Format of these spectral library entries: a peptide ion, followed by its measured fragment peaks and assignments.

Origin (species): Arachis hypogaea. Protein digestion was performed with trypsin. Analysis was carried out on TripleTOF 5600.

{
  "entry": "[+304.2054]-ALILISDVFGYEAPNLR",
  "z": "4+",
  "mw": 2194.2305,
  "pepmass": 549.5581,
  "peaks": {"136.076": [28, "imm(Y)"], "145.106": 9, "147.111": 8, "167.078": 8, "175.121": [23, "y1"], "177.101": 11, "185.166": 8, "200.141": 8, "201.184": 10, "205.101": 8, "212.104": [14, "int PN"], "213.164": 9, "255.083": 9, "259.101": 8, "284.125": 13, "288.206": [8, "y2"], "301.717": 4, "302.138": 9, "303.147": 4, "304.225": 8, "305.213": [10, "tag ion"], "325.188": [11, "int PNL"], "348.158": 4, "348.249": [10, "a1"], "358.749": 4, "362.222": 4, "368.181": 7, "376.248": [100, "b1"], "385.221": [10, "y3-NH3"], "402.238": 8, "402.257": 6, "403.250": 5, "449.206": [5, "int SDVF"], "451.318": 7, "461.320": 6, "461.340": [9, "a2"], "462.315": 6, "465.245": 8, "477.258": 5, "482.269": [23, "y4-NH3"], "488.326": 8, "489.332": [80, "b2"], "499.303": [55, "y4"], "513.315": 4, "531.289": 8, "553.306": [5, "y5-NH3"], "565.354": 4, "570.312": 8, "570.338": [38, "y5"], "570.365": 6, "574.414": [11, "a3"], "587.310": 4, "601.404": 4, "602.411": [83, "b3"], "602.446": 8, "603.392": 5, "681.374": [8, "y6-H2O"], "687.489": 4, "699.367": [17, "y6"], "699.397": 8, "700.390": 8, "715.470": 16, "715.502": [18, "b4"], "814.575": 6, "846.447": 13, "848.449": 2, "900.621": 2, "903.443": 17, "903.477": 23, "1016.613": 10, "1016.640": 15, "1048.528": [4, "y9-H2O"], "1066.512": [14, "y9"], "1066.590": 7, "1067.562": 5, "1129.714": [5, "b8"], "1179.611": 4, "1294.611": 2, "1381.660": 3}
}
How sure: very strong, 99%

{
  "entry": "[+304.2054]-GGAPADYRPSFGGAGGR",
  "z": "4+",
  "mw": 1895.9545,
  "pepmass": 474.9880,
  "peaks": {"112.087": [8, "imm(R-NH3)"], "136.077": [19, "imm(Y)"], "138.037": 10, "139.087": 8, "141.106": 13, "143.105": 11, "145.103": 11, "147.109": 7, "153.108": 21, "157.098": [7, "int PS-CO"], "158.096": 16, "163.106": 11, "169.097": [12, "int AP"], "175.120": [15, "y1"], "185.093": [10, "int PS"], "201.180": 18, "203.187": 10, "219.193": 8, "251.103": 15, "284.123": [9, "int PAD"], "289.163": [8, "y3"], "303.146": 29, "304.224": 5, "305.210": 13, "309.156": 5, "320.175": [5, "int YR"], "321.185": 5, "323.222": 6, "362.228": [48, "b1"], "362.246": 14, "375.255": 7, "376.241": 18, "391.254": [18, "a2"], "417.215": [7, "y5"], "418.260": 9, "419.248": [100, "b2"], "434.236": 7, "435.194": 5, "451.302": 6, "451.329": 9, "457.212": [5, "y6-NH3"], "461.288": 7, "462.296": [53, "a3"], "469.901": [5, "y14 3+"], "489.263": 6, "490.281": 32, "490.301": [23, "b3"], "506.224": 10, "517.230": 4, "548.323": 5, "552.366": 5, "562.816": 4, "563.266": 7, "586.257": 4, "603.289": [4, "int PADYR"], "621.310": [12, "y7"], "650.326": 6, "690.334": [6, "y8-H2O"], "704.322": 6, "704.347": [11, "y14 2+"], "708.352": [21, "y8"], "709.342": 4, "765.377": 5, "775.402": 3, "787.376": [6, "y9-H2O"], "787.407": 6, "805.351": 9, "805.405": [64, "y9"], "808.396": 12, "809.411": 4, "849.539": 4, "923.436": 9, "945.494": 3, "950.412": 3, "951.469": 4, "968.466": 3, "1079.491": 3, "1091.530": 5, "1100.573": 2, "1106.523": 4, "1124.552": [74, "y11"], "1148.555": 2, "1154.523": 2, "1155.499": 2, "1223.587": 3, "1239.590": [23, "y12"], "1251.618": 2, "1293.533": 2, "1310.628": [32, "y13"]}
}
How sure: very strong, 99%

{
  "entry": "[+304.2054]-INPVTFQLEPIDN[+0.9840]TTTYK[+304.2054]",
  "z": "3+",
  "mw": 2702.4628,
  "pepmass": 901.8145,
  "peaks": {"136.076": [15, "imm(Y)"], "143.101": 15, "147.109": 17, "159.100": 15, "163.111": 14, "175.117": 11, "183.149": 30, "201.181": 42, "203.185": 21, "219.191": 48, "221.131": 23, "221.192": 19, "223.196": 14, "242.146": 11, "249.123": 13, "259.090": 15, "266.157": 13, "276.128": 13, "305.197": 13, "305.215": 28, "320.165": 11, "323.221": 16, "326.173": 36, "377.173": 15, "390.297": [13, "a1"], "415.248": 18, "418.293": [60, "b1"], "427.210": 14, "434.247": 19, "441.194": [24, "int PIDN[+0.9840]"], "451.312": [70, "y1"], "521.291": 13, "532.312": 47, "532.332": [100, "b2"], "532.356": 39, "542.243": [11, "int PIDN[+0.9840]T"], "549.330": 12, "558.251": 11, "609.359": 26, "614.376": [19, "y2"], "619.307": 14, "629.384": [12, "b3"], "645.410": 20, "663.355": 15, "670.341": [14, "y9-H2O 2+"], "674.348": 14, "685.421": 14, "691.387": 11, "700.454": 14, "715.410": 16, "715.450": 13, "728.440": 44, "728.472": [25, "b4"], "730.430": 14, "790.464": 22, "791.441": 12, "810.457": 15, "811.485": 33, "811.497": [23, "b5-H2O"], "816.451": 29, "816.482": [38, "y4"], "829.512": [41, "b5"], "829.553": 14, "868.438": 14, "917.516": [33, "y5"], "917.547": 20, "932.549": 12, "958.552": 31, "958.558": [13, "b6-H2O"], "976.576": [35, "b6"], "993.569": 12, "1032.528": 20, "1032.558": [19, "y6"], "1033.514": 22, "1055.590": 13, "1104.591": 30, "1104.620": 34, "1104.645": [29, "b7"], "1114.526": 12, "1117.636": 17, "1139.532": 12, "1147.564": [40, "y7"], "1147.599": 14, "1168.674": 12, "1217.683": 15, "1218.733": 13, "1260.655": [12, "y8"], "1314.782": 15, "1339.673": [15, "y9-H2O"], "1346.707": 17, "1346.762": [90, "b9"], "1346.809": 13, "1347.733": 32, "1357.678": 47, "1357.716": [60, "y9"], "1357.750": 39, "1486.729": [14, "y10"], "1496.715": 13, "1496.788": 13, "1497.804": 17}
}
How sure: very strong, 99%

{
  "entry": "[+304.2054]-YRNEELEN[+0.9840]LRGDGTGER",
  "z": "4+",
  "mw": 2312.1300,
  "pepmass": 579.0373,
  "peaks": {"110.072": 40, "136.079": [18, "imm(Y)"], "138.040": 10, "141.096": 10, "143.102": 25, "145.101": 12, "145.113": 9, "147.111": 11, "159.110": 11, "161.112": 12, "163.104": 16, "167.081": 9, "175.119": [33, "y1"], "201.118": 11, "201.184": 35, "203.184": 15, "205.192": 10, "215.134": 11, "219.193": 29, "221.196": 17, "226.128": 9, "259.101": 14, "274.686": 19, "283.142": [17, "y8 3+"], "305.211": [42, "tag ion"], "305.215": 11, "315.181": 20, "320.176": 8, "323.222": 38, "326.160": 9, "334.210": 14, "361.187": [16, "y3"], "364.254": 8, "388.277": 8, "419.246": 16, "419.270": 12, "420.251": 19, "433.285": 10, "434.203": 9, "434.227": [9, "b4 2+"], "440.274": [9, "a1"], "442.254": 23, "451.302": 30, "451.322": 18, "468.272": [15, "b1"], "484.769": 9, "502.230": [8, "y5-NH3"], "504.939": 8, "505.313": 10, "511.266": 9, "513.946": 9, "519.241": 23, "519.259": [20, "y5"], "548.368": 51, "556.644": 8, "572.309": 9, "582.313": 8, "599.304": 9, "602.772": [8, "y11 2+"], "606.326": 22, "620.317": 13, "628.377": 12, "631.844": 10, "632.330": 10, "642.385": 9, "649.336": 16, "662.418": 13, "677.322": [46, "b8 2+"], "681.353": 8, "687.011": 22, "691.294": [40, "y7"], "722.389": 8, "723.336": 12, "725.341": 8, "727.365": 8, "739.401": 16, "758.405": 12, "776.406": 8, "788.366": [10, "y14 2+"], "804.340": 8, "840.473": 13, "850.434": [15, "b4-NH3"], "908.465": 9, "928.425": 9, "960.487": [98, "y9"], "996.495": [29, "b5"], "1030.524": 12, "1059.509": 9, "1074.514": 11, "1109.586": [10, "b6"], "1155.671": 11, "1156.596": 11, "1158.656": 17, "1289.681": 19, "1313.598": 8, "1353.702": 28, "1402.763": 18, "1511.816": 12, "2139.057": [18, "b16"], "2313.127": [100, "precursor"]}
}
How sure: strong, 90%
Not ruled out: [+304.2054]-YRNEELENLRGDGTGER picked at isotope +1 (very weak, 10%)